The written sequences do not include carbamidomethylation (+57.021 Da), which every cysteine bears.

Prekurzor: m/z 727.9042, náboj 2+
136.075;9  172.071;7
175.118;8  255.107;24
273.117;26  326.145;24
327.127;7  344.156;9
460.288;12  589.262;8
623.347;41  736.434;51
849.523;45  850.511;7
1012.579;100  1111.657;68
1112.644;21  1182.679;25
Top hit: GNTAVYLLYALTR (confidence 0.99)
Monoisotopic mass: 1453.7929 Da
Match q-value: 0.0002
Measured neutral mass: 1453.794 Da
What each peak is: [(1012.579, "y8"), (1111.657, "y9"), (736.434, "y6"), (849.523, "y7"), (623.347, "y5"), (273.117, "b3"), (1182.679, "y10"), (255.107, "b3-H2O"), (326.145, "b4-H2O"), (460.288, "y4"), (344.156, "b4"), (136.075, "immonium Y"), (589.262, "b6-NH3"), (175.118, "y1"), (172.071, "b2"), (327.127, "b4-NH3")]

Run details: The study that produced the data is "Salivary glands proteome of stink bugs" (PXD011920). Sample details: material: salivary glands (mature females); extract: soluble protein, trypsin digest. Protein digestion was performed with trypsin. The peptides were measured on Q Exactive Plus.